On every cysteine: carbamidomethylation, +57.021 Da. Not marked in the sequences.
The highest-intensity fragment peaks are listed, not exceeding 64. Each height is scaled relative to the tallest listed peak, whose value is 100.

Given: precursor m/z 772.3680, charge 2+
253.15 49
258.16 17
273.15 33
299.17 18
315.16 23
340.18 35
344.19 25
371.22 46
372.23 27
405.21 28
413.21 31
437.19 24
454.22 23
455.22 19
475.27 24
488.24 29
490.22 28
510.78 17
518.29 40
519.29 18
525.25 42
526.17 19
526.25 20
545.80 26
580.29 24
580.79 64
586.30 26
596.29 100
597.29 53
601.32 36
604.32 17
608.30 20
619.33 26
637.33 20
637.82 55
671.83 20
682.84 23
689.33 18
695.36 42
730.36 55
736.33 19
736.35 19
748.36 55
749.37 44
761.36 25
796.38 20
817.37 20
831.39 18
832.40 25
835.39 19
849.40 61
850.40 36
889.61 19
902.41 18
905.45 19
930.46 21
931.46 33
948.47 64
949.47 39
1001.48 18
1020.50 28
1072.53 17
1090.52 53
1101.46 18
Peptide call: IQEFTETVAANSSF (confidence 99%)
Error: +0.8 ppm | Explained intensity: 53% | Cleavages seen: 10 of 13 | Source protein: Arrestin-C (ARR3, P36575) | Residues: 252-265 | Protein's organism: Homo sapiens | Order taken from the database: I1-E3, S13-F14
Ion assignments:
y2: 253.15
y3: 340.18
b3: 371.22
y4-NH3: 437.19
y4: 454.22
a4: 490.22
b4: 518.29
b4 M+1: 519.29
y5: 525.25
y5 M+1: 526.17
y6: 596.29
b5-H2O: 601.32
b5: 619.33
y7: 695.36
b6-H2O: 730.36
b6: 748.36
y8: 796.38
b7-H2O: 831.39
b7-NH3: 832.40
b7: 849.40
b7 M+1: 850.40
b8-H2O: 930.46
b8-NH3: 931.46
b8: 948.47
b8 M+1: 949.47
b9-H2O: 1001.48
b10-H2O: 1072.53
b10: 1090.52

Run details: Sample from Homo sapiens. The sample: material: neural retina; clinical group: healthy (no visual impairment). Protease: chymotrypsin. Source instrument: timsTOF Pro 2. MS2 resolution: low (0.5 m/z tolerance).